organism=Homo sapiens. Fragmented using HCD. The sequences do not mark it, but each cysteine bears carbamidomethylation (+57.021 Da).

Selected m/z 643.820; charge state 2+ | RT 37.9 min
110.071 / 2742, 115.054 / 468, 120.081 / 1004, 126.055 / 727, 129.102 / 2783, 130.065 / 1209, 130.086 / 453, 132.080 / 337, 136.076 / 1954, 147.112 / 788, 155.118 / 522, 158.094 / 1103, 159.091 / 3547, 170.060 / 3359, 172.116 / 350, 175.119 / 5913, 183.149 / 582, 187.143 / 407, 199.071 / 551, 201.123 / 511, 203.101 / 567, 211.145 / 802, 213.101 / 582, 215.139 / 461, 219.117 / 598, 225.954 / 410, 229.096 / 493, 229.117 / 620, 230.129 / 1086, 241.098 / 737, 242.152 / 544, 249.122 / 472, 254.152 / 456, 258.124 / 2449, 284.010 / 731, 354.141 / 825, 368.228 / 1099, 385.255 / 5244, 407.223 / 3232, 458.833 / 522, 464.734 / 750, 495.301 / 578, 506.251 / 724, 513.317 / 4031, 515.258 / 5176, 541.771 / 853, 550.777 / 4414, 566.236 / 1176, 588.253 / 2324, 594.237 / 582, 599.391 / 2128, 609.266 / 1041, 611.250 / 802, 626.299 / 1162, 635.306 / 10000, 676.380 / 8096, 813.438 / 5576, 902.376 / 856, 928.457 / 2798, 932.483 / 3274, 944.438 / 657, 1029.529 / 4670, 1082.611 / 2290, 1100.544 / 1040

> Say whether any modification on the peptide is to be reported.
Negative.

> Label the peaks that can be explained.
y1 +R at 175.119; y3 +PL at 385.255; y4 +Q at 513.317; y5 +Y at 676.380; y6 +H at 813.438; y6 2+ at 407.223; y7 +D at 928.457; y7 2+ at 464.734; y8 2+ +T at 515.258; y9 +A at 1100.544; y9 2+ at 550.777; b2 +WA at 258.124; b5 +TDH at 611.250; b7 +YQ at 902.376; y1-NH3 at 158.094; y3-NH3 at 368.228; y4-H2O at 495.301; y8-H2O 2+ at 506.251; y9-H2O 2+ at 541.771; a2 at 230.129; prec-NH3 2+ at 635.306; internal PL-CO at 183.149; internal PL at 211.145; internal TDH at 354.141; imm H at 110.071; imm Y at 136.076; imm W at 159.091

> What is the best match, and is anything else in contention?
WATDHYQPLR
Reliability: 0.99
Also possible: none close

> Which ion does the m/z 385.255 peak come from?
That peak, m/z 385.255, is y3: the last 3 residues (PLR), charge 1+.

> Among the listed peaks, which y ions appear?
y1, y3, y4, y5, y6, y7, y8 and y9.